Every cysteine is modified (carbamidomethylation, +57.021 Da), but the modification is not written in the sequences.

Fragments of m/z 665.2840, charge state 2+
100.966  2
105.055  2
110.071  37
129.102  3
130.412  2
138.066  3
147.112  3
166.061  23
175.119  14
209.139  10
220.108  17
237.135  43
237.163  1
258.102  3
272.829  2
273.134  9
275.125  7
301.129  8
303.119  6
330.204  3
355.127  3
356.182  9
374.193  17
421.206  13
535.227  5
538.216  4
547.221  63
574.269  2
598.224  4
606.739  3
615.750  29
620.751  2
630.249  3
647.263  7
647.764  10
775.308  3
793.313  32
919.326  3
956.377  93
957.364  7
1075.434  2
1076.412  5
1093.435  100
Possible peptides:
  VHHYEECAER [confident]
PTMs: only the fixed ones; Precursor error: -2.5 ppm; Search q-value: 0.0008; Organism: Saccharomyces cerevisiae; Termini: one end was not made by the enzyme
Ions assigned: 110.071 (imm. H); 175.119 (y1); 209.139 (a2); 237.135 (b2); 273.134 (internal HY-CO); 275.125 (internal HH); 301.129 (internal HY); 356.182 (b3-H2O); 374.193 (b3); 535.227 (y4); 538.216 (y8-H2O++); 547.221 (y8++); 606.739 (y9-H2O++); 615.750 (y9++); 775.308 (y6-H2O); 793.313 (y6); 956.377 (y7); 1075.434 (y8-H2O); 1076.412 (y8-NH3); 1093.435 (y8)

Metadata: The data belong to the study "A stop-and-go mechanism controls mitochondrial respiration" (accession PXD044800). The sample is from Saccharomyces cerevisiae. Recorded for this sample: material: mitochondria. The enzyme used for digestion was trypsin. Instrument = Orbitrap Exploris 480.